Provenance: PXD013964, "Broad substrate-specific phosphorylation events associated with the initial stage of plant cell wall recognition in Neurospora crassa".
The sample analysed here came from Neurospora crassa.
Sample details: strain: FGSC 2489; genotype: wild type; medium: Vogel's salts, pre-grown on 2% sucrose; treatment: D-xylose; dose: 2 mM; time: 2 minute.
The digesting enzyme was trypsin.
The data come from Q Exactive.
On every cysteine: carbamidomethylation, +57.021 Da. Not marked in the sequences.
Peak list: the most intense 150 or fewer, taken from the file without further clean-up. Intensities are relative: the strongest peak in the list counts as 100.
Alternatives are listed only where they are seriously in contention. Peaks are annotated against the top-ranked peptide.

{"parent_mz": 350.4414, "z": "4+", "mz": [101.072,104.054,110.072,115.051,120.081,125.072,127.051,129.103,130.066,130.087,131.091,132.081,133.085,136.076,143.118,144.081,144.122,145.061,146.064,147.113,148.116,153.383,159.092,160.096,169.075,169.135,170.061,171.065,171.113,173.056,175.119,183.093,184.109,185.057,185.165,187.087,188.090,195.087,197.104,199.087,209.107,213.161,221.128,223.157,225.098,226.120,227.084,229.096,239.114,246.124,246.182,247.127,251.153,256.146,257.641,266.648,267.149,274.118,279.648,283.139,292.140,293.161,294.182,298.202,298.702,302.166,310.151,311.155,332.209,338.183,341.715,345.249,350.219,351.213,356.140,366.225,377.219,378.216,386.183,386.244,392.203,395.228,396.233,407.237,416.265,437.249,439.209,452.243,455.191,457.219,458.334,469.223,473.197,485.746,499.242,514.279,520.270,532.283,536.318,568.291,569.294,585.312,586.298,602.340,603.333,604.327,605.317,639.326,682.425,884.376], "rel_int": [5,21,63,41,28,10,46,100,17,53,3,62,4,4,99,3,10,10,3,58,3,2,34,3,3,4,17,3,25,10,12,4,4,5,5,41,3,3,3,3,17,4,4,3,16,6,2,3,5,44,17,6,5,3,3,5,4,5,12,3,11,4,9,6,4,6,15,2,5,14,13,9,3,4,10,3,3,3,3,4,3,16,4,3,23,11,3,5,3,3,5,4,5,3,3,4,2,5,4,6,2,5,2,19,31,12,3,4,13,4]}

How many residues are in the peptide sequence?
13 residues long.

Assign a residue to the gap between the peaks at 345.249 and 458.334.
The residue mass of leucine or isoleucine (L/I) is 113.084, which matches the gap of 113.085.

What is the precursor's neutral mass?
Evaluating 4 × (m/z − 1.00728) gives 1397.736 Da.

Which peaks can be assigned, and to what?
129.103 y1-H2O; 110.072 Imm-H; 147.113 y1; 130.087 y1-NH3; 104.054 Imm-M; 246.182 y2; 338.183 internal SHL; 341.715 y6 2+; 682.425 y6; 437.249 internal SHLV; 356.140 internal MSH; 145.061 a2; 173.056 b2; 345.249 y3; 298.202 y5 2+; 458.334 y4; 473.197 b5; 298.702 y5 2+ iso1; 469.223 internal LMSH; 350.219 internal HLV; 146.064 a2 iso1; 455.191 b5-H2O; 407.237 y7 2+; 131.091 y1-NH3 iso1; 148.116 y1 iso1

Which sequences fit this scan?
1. GDDKGLMSHLVVK - 0.99

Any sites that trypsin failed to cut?
The peptide has 1, after K4.

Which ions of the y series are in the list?
y1, y2, y3, y4, y5, y6 and y7.